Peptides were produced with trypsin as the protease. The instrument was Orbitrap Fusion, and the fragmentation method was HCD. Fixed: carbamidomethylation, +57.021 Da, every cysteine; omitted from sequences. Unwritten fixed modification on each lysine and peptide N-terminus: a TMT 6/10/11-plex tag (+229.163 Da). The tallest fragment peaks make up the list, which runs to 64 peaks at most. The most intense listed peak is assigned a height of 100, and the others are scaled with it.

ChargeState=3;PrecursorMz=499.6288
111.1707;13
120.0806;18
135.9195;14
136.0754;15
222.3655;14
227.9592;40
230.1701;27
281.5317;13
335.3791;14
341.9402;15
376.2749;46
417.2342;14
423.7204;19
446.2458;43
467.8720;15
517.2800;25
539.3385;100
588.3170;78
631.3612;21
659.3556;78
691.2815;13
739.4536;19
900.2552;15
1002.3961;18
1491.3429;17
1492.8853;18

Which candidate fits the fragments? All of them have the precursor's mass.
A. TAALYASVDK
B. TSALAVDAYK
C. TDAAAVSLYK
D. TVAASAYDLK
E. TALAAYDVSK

C; TDAAAVSLYK. Ion matches (b and y): 1 for A, 2 for B, 7 for C, 1 for D and 1 for E.

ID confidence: 99%
Identified fragments: Imm-Y = 136.0754 | intact tag = 230.1701 | y1 = 376.2749 | b2 = 446.2458 | b3 = 517.2800 | y2 = 539.3385 | b4 = 588.3170 | a5 = 631.3612 | b5 = 659.3556 | y4 = 739.4536